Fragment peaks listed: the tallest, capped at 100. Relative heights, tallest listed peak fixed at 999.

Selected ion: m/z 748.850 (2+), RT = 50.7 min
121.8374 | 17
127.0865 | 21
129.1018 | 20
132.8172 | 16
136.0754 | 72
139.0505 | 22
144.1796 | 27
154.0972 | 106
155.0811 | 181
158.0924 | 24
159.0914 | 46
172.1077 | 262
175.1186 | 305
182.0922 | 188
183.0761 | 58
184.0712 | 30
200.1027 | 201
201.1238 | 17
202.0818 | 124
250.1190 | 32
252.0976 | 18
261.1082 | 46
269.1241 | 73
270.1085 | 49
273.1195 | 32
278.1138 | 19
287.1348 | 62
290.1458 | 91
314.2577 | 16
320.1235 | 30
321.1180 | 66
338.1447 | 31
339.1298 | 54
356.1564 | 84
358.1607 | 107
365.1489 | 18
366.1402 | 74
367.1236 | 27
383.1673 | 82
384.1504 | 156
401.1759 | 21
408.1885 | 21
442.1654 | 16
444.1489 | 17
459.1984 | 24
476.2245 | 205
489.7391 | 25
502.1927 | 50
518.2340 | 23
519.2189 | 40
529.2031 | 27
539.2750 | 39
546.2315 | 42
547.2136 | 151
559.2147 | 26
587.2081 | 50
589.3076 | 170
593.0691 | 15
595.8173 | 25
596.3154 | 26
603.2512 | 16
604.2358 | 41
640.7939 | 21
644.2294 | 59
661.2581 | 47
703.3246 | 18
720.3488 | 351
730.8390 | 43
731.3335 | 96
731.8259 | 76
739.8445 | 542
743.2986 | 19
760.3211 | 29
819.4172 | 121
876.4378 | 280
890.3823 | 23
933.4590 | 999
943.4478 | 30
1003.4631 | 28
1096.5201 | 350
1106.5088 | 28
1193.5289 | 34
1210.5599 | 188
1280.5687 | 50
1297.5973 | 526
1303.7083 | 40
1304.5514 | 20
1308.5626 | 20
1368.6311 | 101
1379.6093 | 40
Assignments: 175.1186 [y1], 290.1458 [y2], 476.2245 [y3], 589.3076 [y4], 720.3488 [y5], 819.4172 [y6], 876.4378 [y7], 933.4590 [y8], 1096.5201 [y9], 1210.5599 [y10], 1297.5973 [y11], 1368.6311 [y12], 200.1027 [b2], 287.1348 [b3], 401.1759 [b4], 158.0924 [y1-NH3], 273.1195 [y2-NH3], 459.1984 [y3-NH3], 703.3246 [y5-NH3], 1193.5289 [y10-NH3], 1280.5687 [y11-NH3], 640.7939 [y11-NH3++], 182.0922 [b2-H2O], 183.0761 [b2-NH3], 269.1241 [b3-H2O], 270.1085 [b3-NH3], 383.1673 [b4-H2O], 384.1504 [b4-NH3], 546.2315 [b5-H2O], 547.2136 [b5-NH3], 603.2512 [b6-H2O], 604.2358 [b6-NH3], 661.2581 [b7-NH3], 760.3211 [b8-NH3], 890.3823 [b9-H2O], 1003.4631 [b10-H2O], 172.1077 [a2], 739.8445 [parent-H2O++], 184.0712 [int. SN-H2O], 202.0818 [int. SN], 250.1190 [int. NY-CO], 278.1138 [int. NY], 136.0754 [imm. Y], 159.0914 [imm. W]
Candidate: QASNYGGVMLWDR
Match probability: 99%
Close rivals: none in contention
Backbone bonds with an ion: 12 of 12 | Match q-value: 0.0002 | Precursor neutral mass: 1495.685 Da | Order not fixed by the main ion series: none

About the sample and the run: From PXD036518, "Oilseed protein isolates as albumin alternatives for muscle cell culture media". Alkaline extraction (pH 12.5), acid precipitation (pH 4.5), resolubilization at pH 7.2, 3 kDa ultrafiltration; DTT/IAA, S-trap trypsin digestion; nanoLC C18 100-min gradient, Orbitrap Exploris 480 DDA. Recorded for this sample: organism: Glycine max; material: soybean protein isolate; extract: alkaline extraction, acid precipitation, soluble at pH 7.2, ultrafiltration 3 kDa. Protease used: trypsin. Acquisition: HCD on Orbitrap Exploris 480.